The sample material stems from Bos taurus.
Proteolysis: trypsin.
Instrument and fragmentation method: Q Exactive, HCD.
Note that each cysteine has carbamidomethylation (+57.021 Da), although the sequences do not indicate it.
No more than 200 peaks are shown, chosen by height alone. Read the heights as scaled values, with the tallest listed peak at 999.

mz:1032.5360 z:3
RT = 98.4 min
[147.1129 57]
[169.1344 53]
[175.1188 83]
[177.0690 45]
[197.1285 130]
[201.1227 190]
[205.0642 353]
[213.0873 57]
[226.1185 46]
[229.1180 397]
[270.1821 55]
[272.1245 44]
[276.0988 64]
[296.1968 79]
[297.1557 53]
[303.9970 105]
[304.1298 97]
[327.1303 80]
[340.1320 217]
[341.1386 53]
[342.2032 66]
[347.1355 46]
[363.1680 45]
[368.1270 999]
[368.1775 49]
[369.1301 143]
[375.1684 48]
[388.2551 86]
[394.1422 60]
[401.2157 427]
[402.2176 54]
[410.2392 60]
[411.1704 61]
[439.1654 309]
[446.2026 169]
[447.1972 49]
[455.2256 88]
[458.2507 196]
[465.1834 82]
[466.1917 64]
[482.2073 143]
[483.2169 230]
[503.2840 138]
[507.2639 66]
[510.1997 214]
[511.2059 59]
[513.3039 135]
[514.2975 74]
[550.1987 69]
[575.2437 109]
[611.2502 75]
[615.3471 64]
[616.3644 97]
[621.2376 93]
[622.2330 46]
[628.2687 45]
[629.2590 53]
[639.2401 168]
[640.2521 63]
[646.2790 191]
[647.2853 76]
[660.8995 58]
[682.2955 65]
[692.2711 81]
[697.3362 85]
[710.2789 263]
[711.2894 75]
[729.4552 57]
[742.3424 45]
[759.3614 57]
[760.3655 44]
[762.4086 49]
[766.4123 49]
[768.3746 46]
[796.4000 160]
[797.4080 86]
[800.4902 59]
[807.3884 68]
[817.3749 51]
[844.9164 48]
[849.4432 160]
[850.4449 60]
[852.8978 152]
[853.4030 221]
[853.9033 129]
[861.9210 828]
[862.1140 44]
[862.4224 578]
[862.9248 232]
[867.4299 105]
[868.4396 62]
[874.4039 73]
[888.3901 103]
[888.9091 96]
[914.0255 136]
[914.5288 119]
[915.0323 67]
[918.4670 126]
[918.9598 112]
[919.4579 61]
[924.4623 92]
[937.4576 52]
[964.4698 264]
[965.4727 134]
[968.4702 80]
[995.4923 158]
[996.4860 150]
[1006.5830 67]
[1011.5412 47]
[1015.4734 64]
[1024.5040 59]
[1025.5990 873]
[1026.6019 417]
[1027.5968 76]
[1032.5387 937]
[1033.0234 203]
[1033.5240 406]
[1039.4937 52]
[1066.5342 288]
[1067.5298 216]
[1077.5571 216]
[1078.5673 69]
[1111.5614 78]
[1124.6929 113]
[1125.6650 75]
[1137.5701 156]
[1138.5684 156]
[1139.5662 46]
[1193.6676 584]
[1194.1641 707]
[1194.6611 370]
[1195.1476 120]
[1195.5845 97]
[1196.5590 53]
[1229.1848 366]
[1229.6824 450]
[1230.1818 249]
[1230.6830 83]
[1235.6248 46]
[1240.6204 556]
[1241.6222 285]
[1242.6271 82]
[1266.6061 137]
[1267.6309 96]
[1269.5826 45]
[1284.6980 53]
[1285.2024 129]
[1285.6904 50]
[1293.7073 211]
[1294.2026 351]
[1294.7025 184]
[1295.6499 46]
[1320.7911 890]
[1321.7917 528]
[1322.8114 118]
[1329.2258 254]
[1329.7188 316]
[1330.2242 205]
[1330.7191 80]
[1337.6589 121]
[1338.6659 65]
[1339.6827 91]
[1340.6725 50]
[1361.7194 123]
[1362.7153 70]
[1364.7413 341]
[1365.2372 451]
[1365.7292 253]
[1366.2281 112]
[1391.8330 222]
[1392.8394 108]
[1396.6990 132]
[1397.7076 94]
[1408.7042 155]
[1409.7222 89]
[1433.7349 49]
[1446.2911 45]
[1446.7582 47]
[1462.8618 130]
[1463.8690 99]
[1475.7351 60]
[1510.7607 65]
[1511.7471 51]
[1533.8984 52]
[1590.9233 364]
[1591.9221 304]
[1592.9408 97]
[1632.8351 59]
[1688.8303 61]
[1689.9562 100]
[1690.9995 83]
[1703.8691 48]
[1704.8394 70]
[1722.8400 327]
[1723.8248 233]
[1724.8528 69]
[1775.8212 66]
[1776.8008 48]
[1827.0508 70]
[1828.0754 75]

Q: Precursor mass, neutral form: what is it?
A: Take the m/z, subtract 1.00728, multiply what remains by 3, and you get 3094.586 Da.

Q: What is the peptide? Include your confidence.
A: M[+15.9949]GYAAEAPYDAIHVGAAAPVVPQALIDQLK (confidence 99%)

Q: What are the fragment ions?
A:
* 147.1129 = y(1) +K
* 388.2551 = y(3) +QL
* 503.2840 = y(4) +D
* 616.3644 = y(5) +I
* 729.4552 = y(6) +L
* 800.4902 = y(7) +A
* 1025.5990 = y(9) +PQ
* 513.3039 = y(9)++
* 1320.7911 = y(12) +PVV
* 660.8995 = y(12)++
* 1391.8330 = y(13) +A
* 1462.8618 = y(14) +A
* 1533.8984 = y(15) +A
* 1590.9233 = y(16) +G
* 1689.9562 = y(17) +V
* 1827.0508 = y(18) +H
* 914.0255 = y(18)++
* 1193.6676 = y(23)++
* 1229.1848 = y(24)++ +A
* 1293.7073 = y(25)++ +E
* 1329.2258 = y(26)++ +A
* 1364.7413 = y(27)++ +A
* 1446.2911 = y(28)++ +Y
* 205.0642 = b(2) +M[+15.9949]G
* 368.1270 = b(3) +Y
* 439.1654 = b(4) +A
* 510.1997 = b(5) +A
* 639.2401 = b(6) +E
* 710.2789 = b(7) +A
* 817.3749 = b(16)++
* 852.8978 = b(17)++ +A
* 1775.8212 = b(18) +A
* 888.3901 = b(18)++
* 1240.6204 = b(25)++
* 1284.6980 = y(25)-H2O++
* 1285.2024 = y(25)-NH3++
* 304.1298 = b(3)-CH4SO
* 375.1684 = b(4)-CH4SO
* 446.2026 = b(5)-CH4SO
* 575.2437 = b(6)-CH4SO
* 621.2376 = b(6)-H2O
* 692.2711 = b(7)-H2O
* 177.0690 = a(2)
* 340.1320 = a(3)
* 411.1704 = a(4)
* 482.2073 = a(5)
* 611.2502 = a(6)
* 1032.5387 = parent+++
* 169.1344 = internal PV-CO
* 197.1285 = internal PV
* 201.1227 = internal ID-CO
* 226.1185 = internal PQ
* 229.1180 = internal ID
* 272.1245 = internal AAE
* 296.1968 = internal PVV
* 297.1557 = internal PQA
* 342.2032 = internal LID
* 363.1680 = internal GYAA
* 410.2392 = internal PQAL
* 697.3362 = internal PYDAIH
* 341.1386 = a(3) 13C
* 369.1301 = b(3) 13C
* 511.2059 = b(5) 13C
* 853.4030 = b(17)++ 13C
* 853.9033 = b(17)++ 13C2
* 914.5288 = y(18)++ 13C
* 915.0323 = y(18)++ 13C2
* 1026.6019 = y(9) 13C
* 1027.5968 = y(9) 13C2
* 1194.1641 = y(23)++ 13C
* 1194.6611 = y(23)++ 13C2
* 1229.6824 = y(24)++ 13C
* 1230.1818 = y(24)++ 13C2
* 1230.6830 = y(24)++ 13C3
* 1294.2026 = y(25)++ 13C
* 1294.7025 = y(25)++ 13C2
* 1321.7917 = y(12) 13C
* 1329.7188 = y(26)++ 13C
* 1330.2242 = y(26)++ 13C2
* 1330.7191 = y(26)++ 13C3
* 1365.2372 = y(27)++ 13C
* 1365.7292 = y(27)++ 13C2
* 1366.2281 = y(27)++ 13C3
* 1392.8394 = y(13) 13C
* 1463.8690 = y(14) 13C
* 1591.9221 = y(16) 13C

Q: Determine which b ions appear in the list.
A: b2, b3, b4, b5, b6, b7, b16, b17, b18 and b25.

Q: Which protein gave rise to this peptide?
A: Protein-L-isoaspartate(D-aspartate) O-methyltransferase (PCMT1, P15246), residues 145 to 174.